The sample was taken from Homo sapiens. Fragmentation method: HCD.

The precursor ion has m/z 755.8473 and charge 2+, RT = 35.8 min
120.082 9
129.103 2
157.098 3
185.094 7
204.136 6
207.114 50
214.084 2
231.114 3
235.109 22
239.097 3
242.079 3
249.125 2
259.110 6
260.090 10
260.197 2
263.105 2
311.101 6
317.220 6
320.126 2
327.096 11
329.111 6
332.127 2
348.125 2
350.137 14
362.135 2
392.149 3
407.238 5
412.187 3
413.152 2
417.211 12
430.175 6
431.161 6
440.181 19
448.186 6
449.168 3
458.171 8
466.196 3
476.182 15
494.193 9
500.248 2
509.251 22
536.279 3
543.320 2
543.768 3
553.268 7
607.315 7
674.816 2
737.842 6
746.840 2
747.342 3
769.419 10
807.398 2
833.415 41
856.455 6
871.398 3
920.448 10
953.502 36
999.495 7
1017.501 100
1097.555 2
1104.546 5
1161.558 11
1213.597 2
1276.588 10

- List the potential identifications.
  SFDGSPSPEAEM[Oxidation]LK, probability 0.99

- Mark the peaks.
  1017.50  y9
207.11  a2
833.42  y7
953.50  y9-CH4SO
235.11  b2
509.25  y9++
476.18  b5-H2O
350.14  b3
417.21  y7++
1161.56  y11
1276.59  y12
920.45  y8
769.42  y7-CH4SO
260.09  internal DGS
494.19  b5
120.08  imm. F
999.50  y9-H2O
607.32  y5
185.09  internal SP
1104.55  y10
407.24  y3
543.77  y10-H2O++
466.20  a5
536.28  y4
747.34  prec-NH3++
157.10  internal SP-CO
242.08  internal DGS-H2O
500.25  y9-H2O++
348.13  internal AEM[Oxidation]
746.84  prec-H2O++
129.10  y1-H2O
263.11  internal FD
1097.56  y11-CH4SO
332.13  b3-H2O
543.32  y5-CH4SO
260.20  y2
320.13  internal FDG

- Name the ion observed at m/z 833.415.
  At m/z 833.415: y7, corresponding to the last 7 residues (PEAEMLK), charge 1+.

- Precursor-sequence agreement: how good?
  That is an error of +9.5 ppm, since the calculated m/z is 755.8401.

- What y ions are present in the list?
  y2, y3, y4, y5, y7, y8, y9, y10, y11 and y12.